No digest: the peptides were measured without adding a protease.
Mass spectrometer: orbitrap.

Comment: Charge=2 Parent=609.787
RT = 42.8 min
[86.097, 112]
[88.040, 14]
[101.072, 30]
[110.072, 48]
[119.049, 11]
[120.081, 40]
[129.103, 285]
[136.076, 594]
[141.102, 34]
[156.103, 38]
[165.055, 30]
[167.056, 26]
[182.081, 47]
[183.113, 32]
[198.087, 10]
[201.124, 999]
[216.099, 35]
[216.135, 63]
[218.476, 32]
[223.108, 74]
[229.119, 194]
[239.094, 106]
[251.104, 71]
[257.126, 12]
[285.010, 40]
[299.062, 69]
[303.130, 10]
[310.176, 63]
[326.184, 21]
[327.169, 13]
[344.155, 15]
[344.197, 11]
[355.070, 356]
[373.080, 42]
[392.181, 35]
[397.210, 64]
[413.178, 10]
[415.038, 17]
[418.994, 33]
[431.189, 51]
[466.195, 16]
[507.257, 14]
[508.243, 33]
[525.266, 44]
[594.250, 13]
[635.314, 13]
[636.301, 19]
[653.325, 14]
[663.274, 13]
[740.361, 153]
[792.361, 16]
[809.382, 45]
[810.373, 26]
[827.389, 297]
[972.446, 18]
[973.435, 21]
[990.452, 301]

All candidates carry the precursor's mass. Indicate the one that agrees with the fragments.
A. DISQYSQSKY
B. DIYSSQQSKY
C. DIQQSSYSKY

Best fit: B

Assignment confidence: 99%
Annotated peaks:
y1: 182.081
y2: 310.176
y3: 397.210
y4: 525.266
y5: 653.325
y5^2: 327.169
y6: 740.361
y7: 827.389
y8: 990.452
b2: 229.119
b3: 392.181
y4-18: 507.257
y4-17: 508.243
y5-18: 635.314
y5-17: 636.301
y7-18: 809.382
y8-18: 972.446
y8-17: 973.435
a1: 88.040
a2: 201.124
SQ-18 internal: 198.087
SQ internal: 216.099
SK internal: 216.135
YS-28 internal: 223.108
YS internal: 251.104
QQ internal: 257.126
SSQ internal: 303.130
SQQ internal: 344.155
SSQQ internal: 431.189
YSSQ internal: 466.195
Imm-L/I: 86.097
Imm-Q: 101.072
Imm-Y: 136.076